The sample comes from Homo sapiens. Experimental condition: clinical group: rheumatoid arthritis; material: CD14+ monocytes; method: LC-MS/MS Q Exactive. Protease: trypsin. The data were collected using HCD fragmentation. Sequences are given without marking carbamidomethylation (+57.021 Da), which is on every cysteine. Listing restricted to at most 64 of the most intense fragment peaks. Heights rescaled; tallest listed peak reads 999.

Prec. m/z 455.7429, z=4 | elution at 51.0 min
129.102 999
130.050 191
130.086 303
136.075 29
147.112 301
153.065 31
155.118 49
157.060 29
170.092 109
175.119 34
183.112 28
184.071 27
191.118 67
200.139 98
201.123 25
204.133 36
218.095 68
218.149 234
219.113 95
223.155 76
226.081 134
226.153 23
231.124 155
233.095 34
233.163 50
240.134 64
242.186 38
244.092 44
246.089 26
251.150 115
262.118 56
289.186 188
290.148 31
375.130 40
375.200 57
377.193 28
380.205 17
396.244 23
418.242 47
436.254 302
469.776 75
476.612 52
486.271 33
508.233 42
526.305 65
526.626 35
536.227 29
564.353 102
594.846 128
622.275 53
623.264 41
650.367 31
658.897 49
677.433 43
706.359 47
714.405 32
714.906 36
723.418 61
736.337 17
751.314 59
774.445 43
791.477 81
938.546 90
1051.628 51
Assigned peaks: y1-H2O 129.102, b1 130.050, y1-NH3 130.086, y1 147.112, internal FA-CO 191.118, y2-H2O 200.139, y2-NH3 201.123, internal NM-CO 218.095, y2 218.149, internal FA 219.113, internal HL-CO 223.155, b2-H2O 226.081, internal LK 242.186, b2 244.092, internal NM 246.089, internal HL 251.150, internal FN 262.118, y3 289.186, internal FAA 290.148, b3 375.130, internal LFN 375.200, y7++ 396.244, y4-H2O 418.242, y4 436.254, y8++ 469.776, y5 564.353, y10++ 594.846, y11++ 658.897, y6 677.433, y12-H2O++ 714.405, y12-NH3++ 714.906, y12++ 723.418, b6-H2O 751.314, y7-NH3 774.445, y7 791.477, y8 938.546, y9 1051.628
Putative IDs:
1. (ac)-SNMEKHLFNLKFAAK [99%]
Modifications: acetylation on the N-terminus | Elemental formula: C83H130N22O22S | Monoisotopic mass: 1818.9451 Da | Mass error: -1.4 ppm | Observed mass: 1818.942 Da | Order not fixed by the main ion series: none